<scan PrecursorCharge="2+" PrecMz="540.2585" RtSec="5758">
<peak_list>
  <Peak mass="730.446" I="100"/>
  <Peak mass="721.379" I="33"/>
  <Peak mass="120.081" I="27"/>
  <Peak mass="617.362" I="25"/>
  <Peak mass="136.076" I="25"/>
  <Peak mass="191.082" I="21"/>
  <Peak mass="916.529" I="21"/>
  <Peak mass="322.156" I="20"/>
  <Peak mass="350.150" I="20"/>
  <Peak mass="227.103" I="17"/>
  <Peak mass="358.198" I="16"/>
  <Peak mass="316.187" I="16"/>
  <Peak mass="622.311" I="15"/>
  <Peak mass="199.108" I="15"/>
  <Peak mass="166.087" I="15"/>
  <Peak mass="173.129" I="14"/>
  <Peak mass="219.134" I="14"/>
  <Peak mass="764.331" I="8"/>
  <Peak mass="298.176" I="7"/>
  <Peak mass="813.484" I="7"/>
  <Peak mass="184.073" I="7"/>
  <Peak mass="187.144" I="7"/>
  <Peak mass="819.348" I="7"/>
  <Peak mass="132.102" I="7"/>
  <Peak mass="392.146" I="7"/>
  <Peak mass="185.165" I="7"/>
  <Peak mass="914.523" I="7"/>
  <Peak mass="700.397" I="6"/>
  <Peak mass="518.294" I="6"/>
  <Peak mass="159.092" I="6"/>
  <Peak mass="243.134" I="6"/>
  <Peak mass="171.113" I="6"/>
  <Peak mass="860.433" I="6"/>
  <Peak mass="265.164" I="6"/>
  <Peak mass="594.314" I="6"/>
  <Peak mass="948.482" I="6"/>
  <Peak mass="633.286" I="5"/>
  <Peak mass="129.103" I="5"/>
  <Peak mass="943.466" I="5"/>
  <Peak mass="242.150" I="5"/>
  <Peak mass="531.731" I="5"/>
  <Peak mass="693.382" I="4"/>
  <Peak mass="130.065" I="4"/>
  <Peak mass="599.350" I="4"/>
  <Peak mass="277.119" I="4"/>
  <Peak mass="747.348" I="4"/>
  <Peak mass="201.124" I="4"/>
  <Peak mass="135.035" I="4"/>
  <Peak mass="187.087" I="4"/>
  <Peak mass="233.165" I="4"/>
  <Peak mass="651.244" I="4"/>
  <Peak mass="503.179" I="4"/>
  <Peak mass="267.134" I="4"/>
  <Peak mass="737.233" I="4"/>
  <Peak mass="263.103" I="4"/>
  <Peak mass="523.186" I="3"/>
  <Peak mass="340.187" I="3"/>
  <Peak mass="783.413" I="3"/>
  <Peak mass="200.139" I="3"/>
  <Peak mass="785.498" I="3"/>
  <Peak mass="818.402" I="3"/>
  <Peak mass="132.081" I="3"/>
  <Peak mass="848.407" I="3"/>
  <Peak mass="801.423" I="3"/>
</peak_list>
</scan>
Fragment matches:
120.081: immonium F
201.124: y2-H2O+
219.134: y2+
242.150: b2+
298.176: y3-H2O+
316.187: y3+
633.286: b5+
764.331: b6+
Proposed peptide: IQDFEMPTV
Conf.: 0.90
Mods: none; Theoretical neutral mass: 1078.5005 Da; Mass error: +1.8 ppm; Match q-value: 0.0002; Protein's organism: Homo sapiens

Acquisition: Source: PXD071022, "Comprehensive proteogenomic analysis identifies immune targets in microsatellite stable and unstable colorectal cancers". Source organism: Homo sapiens. Experimental condition: material: primary tumor tissue (colon); clinical group: colorectal adenocarcinoma; extract: HLA class I peptides (W6/32 immunoprecipitation). Digestion: none; peptides measured without protease treatment. For these measurements the instrument was Orbitrap Ascend.